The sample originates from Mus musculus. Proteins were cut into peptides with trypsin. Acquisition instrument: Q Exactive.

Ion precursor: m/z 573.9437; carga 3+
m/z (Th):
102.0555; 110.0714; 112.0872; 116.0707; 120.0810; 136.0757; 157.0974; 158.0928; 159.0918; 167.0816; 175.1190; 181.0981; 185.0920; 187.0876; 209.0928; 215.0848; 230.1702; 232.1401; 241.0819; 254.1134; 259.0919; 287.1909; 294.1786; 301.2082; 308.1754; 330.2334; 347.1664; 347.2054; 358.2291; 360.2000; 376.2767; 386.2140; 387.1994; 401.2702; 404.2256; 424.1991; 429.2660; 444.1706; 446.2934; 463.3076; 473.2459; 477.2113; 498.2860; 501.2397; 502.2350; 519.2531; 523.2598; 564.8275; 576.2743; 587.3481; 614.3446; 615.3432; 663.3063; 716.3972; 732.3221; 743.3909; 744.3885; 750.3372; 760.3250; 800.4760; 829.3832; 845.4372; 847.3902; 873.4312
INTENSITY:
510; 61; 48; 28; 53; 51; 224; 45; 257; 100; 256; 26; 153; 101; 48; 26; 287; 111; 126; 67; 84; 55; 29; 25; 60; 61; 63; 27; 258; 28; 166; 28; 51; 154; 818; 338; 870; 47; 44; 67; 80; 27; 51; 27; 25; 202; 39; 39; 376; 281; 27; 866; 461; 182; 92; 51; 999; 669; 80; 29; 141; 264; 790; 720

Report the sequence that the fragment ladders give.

For precursor m/z 573.9437 and charge 3+: neutral mass 1718.809 Da.

Beginning at water plus a proton (19.018), read the y ions from the C-terminus:
y1 175.1190: +156.1012 = R
y3 347.2054: +172.0864 = a mass that would fit A + T
y4 404.2256: +57.0202 = G
y5 519.2531: +115.0275 = a mass that would fit D
y6 576.2743: +57.0212 = G
y7 663.3063: +87.0320 = S
y8 750.3372: +87.0309 = S
y9 847.3902: +97.0530 = P
Last y ion to MH+: 872.43 = a gap of unknown composition

b ladder from the N-terminus, baseline proton = 1.007:
b1 287.1909: +286.1836 = G with the terminal +229.16
b2 358.2291: +71.0382 = A
b3 429.2660: +71.0369 = A
b4 615.3432: +186.0772 = W
b5 744.3885: +129.0453 = E
b6 873.4312: +129.0427 = E

What the steps support is [TMT6plex]-GAAWEEPSSG<115.0275>G<172.0864>R; they leave the rest open.

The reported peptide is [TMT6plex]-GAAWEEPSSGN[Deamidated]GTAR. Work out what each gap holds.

115.0275 Da is N[Deamidated], whose residues add up to 115.027.
172.0864 Da is TA, whose residues add up to 172.085.
The whole peptide comes to 1718.806 Da, against 1718.809 measured.

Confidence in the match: firm, 99%
Peak identities:
175.12 y1
347.21 y3
404.23 y4
519.25 y5
576.27 y6
663.31 y7
750.34 y8
847.39 y9
424.20 y9++
287.19 b1
358.23 b2
429.27 b3
615.34 b4
744.39 b5
873.43 b6
158.09 y1-NH3
386.21 y4-H2O
387.20 y4-NH3
501.24 y5-H2O
732.32 y8-H2O
829.38 y9-H2O
330.23 a2
401.27 a3
587.35 a4
716.40 a5
845.44 a6
157.10 internal-PS-CO
167.08 internal-PS-H2O
185.09 internal-PS
241.08 internal-EE-H2O
259.09 internal-EE
444.17 internal-PSSGN[Deamidated]
102.06 Imm-E
112.09 Imm-R-NH3
159.09 Imm-W
230.17 whole tag